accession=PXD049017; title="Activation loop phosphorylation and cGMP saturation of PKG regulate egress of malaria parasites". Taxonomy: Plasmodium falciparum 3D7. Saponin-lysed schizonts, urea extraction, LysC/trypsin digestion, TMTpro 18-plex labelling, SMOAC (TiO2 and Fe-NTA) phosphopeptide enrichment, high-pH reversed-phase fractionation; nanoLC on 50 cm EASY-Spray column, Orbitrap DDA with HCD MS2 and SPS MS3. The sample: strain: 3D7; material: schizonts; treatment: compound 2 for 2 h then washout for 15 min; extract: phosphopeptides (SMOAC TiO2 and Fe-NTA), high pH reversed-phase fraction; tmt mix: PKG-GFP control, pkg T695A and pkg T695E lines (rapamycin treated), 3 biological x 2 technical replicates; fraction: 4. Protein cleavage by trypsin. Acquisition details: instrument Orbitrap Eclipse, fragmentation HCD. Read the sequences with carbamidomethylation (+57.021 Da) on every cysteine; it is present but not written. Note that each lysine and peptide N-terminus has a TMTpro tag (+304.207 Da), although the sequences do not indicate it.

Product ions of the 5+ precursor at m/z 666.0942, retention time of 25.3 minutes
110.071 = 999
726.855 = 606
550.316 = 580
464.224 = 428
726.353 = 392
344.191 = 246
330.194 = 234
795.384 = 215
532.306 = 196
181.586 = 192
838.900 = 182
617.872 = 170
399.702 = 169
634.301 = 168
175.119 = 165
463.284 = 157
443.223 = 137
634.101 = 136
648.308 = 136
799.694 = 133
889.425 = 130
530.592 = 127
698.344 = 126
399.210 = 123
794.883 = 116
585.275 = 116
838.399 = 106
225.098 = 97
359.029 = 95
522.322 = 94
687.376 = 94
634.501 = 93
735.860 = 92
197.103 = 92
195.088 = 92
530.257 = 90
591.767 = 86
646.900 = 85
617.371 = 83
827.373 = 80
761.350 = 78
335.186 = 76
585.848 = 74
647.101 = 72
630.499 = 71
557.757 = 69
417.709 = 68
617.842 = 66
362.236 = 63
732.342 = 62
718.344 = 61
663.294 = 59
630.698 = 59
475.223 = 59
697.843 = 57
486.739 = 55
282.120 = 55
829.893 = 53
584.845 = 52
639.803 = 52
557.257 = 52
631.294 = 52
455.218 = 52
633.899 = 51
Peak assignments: 175.119 y1 | 399.210 y3 | 585.275 y5 | 399.702 y7^2+ | 464.224 y8^2+ | 557.257 y10^2+ | 362.236 b1 | 463.284 b2 | 550.316 b3 | 687.376 b4 | 344.191 b4^2+ | 417.709 b5^2+ | 475.223 b6^2+ | 455.218 y8-H2O^2+ | 591.767 y11-H3PO4^2+ | 648.308 y12-H3PO4^2+ | 697.843 y13-H3PO4^2+ | 726.353 y14-H3PO4^2+ | 794.883 y15-H3PO4^2+ | 838.399 y16-H3PO4^2+ | 532.306 b3-H2O | 335.186 b4-H2O^2+ | 522.322 a3 | 195.088 HG internal | 197.103 SH-CO internal | 225.098 SH internal | 282.120 SHG internal | 110.071 imm(H) | 557.757 y10^2+ isotope | 726.855 y14-H3PO4^2+ isotope | 795.384 y15-H3PO4^2+ isotope | 838.900 y16-H3PO4^2+ isotope
Rank 1: GTSHM[Oxidation]DSSSNQTSHGVIS[Phospho]ADEGRGEHSR, 99%
Calculated monoisotopic mass: 3325.4340 Da
Bonds covered: 12 of 27
Protein match: Glideosome-associated protein 40, putative (PF3D7_0515700, Q8I3V1)
Protein's organism: Plasmodium falciparum
Measured neutral mass: 3325.435 Da
Residues the ladder does not order: S7-S18, A19-D20, G22-R23, G24-E25, H26-S27